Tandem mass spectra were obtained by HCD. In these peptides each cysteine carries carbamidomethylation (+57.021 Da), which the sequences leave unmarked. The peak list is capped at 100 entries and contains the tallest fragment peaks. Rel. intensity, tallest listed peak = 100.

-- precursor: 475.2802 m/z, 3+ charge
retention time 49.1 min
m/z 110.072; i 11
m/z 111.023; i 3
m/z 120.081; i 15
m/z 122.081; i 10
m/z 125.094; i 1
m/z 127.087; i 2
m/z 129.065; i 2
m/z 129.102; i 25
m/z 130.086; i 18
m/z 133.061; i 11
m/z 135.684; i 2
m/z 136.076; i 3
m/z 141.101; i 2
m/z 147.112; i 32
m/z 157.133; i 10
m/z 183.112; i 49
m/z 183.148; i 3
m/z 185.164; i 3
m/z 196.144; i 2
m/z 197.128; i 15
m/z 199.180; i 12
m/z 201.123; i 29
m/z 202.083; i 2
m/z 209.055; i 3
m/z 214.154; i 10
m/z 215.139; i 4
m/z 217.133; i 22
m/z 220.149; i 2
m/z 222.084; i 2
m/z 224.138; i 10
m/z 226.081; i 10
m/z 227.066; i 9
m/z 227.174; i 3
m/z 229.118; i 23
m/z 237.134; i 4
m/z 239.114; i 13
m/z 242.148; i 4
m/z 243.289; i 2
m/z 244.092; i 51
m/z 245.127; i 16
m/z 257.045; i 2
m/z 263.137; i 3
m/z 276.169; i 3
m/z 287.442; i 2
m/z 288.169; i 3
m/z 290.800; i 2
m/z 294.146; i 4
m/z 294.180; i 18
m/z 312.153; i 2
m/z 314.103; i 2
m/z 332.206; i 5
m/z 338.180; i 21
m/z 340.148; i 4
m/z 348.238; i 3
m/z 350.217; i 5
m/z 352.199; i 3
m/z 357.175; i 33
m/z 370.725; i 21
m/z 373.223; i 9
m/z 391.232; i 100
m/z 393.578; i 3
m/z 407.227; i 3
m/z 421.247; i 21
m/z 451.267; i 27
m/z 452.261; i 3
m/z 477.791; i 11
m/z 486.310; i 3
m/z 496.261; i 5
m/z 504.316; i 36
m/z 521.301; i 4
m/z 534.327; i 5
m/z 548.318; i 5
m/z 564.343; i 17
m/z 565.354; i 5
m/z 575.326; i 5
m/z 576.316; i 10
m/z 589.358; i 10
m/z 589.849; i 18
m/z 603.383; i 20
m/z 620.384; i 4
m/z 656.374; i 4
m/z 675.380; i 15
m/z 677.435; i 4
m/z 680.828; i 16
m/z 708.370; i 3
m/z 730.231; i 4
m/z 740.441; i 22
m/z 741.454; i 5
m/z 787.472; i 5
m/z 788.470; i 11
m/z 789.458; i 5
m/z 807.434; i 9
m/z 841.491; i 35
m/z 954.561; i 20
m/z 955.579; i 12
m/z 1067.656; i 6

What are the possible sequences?
LDQLITHVLPFK
Match probability: 99%

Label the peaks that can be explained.
mz,ion
147.112,y1
294.180,y2
391.232,y3
504.316,y4
603.383,y5
740.441,y6
370.725,y6++
841.491,y7
421.247,y7++
477.791,y8++
1067.656,y9
534.327,y9++
229.118,b2
357.175,b3
129.102,y1-H2O
130.086,y1-NH3
276.169,y2-H2O
373.223,y3-H2O
589.358,y10-H2O++
589.849,y10-NH3++
340.148,b3-NH3
201.123,a2
197.128,internal IT-H2O
199.180,internal LI-CO
214.154,internal QL-CO
215.139,internal IT
217.133,internal PF-CO
227.174,internal LI
237.134,internal HV
239.114,internal TH
242.148,internal QL
244.092,internal DQ
245.127,internal PF
338.180,internal THV
350.217,internal HVL
352.199,internal ITH
451.267,internal ITHV
110.072,imm H
120.081,imm F